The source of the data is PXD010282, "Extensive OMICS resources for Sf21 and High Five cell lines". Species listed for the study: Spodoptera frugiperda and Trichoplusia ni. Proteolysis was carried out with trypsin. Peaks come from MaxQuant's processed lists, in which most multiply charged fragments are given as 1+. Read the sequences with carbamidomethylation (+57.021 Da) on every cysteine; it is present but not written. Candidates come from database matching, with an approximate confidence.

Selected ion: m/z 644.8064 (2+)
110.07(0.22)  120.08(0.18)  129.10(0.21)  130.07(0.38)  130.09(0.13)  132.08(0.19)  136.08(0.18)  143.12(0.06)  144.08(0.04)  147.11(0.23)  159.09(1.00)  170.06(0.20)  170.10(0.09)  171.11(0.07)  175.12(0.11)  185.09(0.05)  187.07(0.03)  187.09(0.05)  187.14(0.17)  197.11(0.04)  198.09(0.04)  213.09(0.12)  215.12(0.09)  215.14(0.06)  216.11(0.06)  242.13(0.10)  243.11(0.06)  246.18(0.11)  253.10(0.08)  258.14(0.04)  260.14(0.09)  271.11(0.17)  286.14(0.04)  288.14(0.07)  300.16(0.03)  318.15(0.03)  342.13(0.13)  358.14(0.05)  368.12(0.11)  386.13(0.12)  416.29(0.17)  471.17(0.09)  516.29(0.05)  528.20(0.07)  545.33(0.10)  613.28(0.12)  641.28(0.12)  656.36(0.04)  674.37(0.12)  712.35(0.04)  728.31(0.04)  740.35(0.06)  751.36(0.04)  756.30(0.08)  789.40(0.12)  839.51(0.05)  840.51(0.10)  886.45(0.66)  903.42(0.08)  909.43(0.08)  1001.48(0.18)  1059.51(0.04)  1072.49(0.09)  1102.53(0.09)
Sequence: WTDPDEEGLVK
How sure: near certain, 99%
Also possible: none in contention
Modified residues: none; Molecular formula: C57H85N13O21; Calculated mass: 1287.5983 Da; Precursor error: -0.0 ppm; Intensity explained: 48%; Bond coverage: 9 of 10; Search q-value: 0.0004; Measured neutral mass: 1287.598 Da
Ions assigned: 147.11 = y1 | 246.18 = y2 | 416.29 = y4 | 545.33 = y5 | 674.37 = y6 | 789.40 = y7 | 886.45 = y8 | 1001.48 = y9 | 1102.53 = y10 | 288.14 = b2 | 129.10 = y1-18 | 130.09 = y1-17 | 656.36 = y6-18 | 260.14 = a2 | 300.16 = internal-EGL | 342.13 = internal-PDE | 471.17 = internal-PDEE | 528.20 = internal-PDEEG | 641.28 = internal-PDEEGL | 159.09 = immonium W